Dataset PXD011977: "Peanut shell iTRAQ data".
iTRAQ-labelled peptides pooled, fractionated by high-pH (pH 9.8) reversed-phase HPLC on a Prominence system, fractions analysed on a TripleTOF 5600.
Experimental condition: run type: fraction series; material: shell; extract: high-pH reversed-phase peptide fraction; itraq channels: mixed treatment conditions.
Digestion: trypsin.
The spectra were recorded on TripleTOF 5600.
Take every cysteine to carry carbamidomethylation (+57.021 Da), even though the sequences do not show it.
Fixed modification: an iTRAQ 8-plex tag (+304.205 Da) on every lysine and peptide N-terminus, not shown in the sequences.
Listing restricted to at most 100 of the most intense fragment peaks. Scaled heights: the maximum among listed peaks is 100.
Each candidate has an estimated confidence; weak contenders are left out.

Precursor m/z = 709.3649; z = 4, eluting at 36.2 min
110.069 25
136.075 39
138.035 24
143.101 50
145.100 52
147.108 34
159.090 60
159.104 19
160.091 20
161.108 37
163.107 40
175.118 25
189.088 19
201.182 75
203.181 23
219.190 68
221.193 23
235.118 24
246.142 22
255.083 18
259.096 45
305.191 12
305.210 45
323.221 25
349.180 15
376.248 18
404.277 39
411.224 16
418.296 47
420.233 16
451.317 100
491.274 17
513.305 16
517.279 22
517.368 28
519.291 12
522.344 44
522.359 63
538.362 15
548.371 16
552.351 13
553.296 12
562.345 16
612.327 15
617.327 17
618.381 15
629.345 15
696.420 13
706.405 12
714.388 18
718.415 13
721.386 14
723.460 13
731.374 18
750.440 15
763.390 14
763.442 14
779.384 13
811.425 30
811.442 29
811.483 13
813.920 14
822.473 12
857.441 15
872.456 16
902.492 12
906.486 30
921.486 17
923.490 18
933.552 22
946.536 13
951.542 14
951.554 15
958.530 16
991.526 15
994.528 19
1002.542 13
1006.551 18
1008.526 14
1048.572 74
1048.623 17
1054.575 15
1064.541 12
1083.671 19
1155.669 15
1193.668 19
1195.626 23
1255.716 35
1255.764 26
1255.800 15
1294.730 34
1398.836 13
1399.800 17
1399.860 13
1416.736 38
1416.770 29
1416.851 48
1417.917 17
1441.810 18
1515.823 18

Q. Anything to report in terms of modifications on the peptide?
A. Yes, namely deamidation on N6.

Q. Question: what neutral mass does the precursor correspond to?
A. First m/z − 1.00728, then × 4: 2833.430 Da.

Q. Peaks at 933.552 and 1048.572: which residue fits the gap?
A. Gap of 115.020 observed, consistent with residue mass 115.027 for asparagine (N) with deamidation.

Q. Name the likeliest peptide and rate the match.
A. IFRPDN(+0.98)FVFGQSGAGNNWAK
Conf.: strong, 95%

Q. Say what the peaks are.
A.
| m/z | ion |
|---|---|
| 159.090 | immonium W |
| 160.091 | immonium W isotope |
| 305.210 | tag ion |
| 418.296 | b1 |
| 451.317 | y1 |
| 522.359 | y2 |
| 721.386 | b9^2+ |
| 811.425 | y13-H2O^2+ |
| 813.920 | b11^2+ |
| 822.473 | y4 |
| 857.441 | b12^2+ |
| 921.486 | b14^2+ |
| 933.552 | b5 |
| 1048.572 | b6 |
| 1195.626 | b7 |
| 1294.730 | b8 |

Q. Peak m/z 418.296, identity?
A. Identity of m/z 418.296: b1 - the first residue (I), charge 1+.

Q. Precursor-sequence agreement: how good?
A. Computed m/z 709.3763, giving -16.1 ppm error.

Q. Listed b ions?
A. b1, b5, b6, b7, b8, b9, b11, b12 and b14.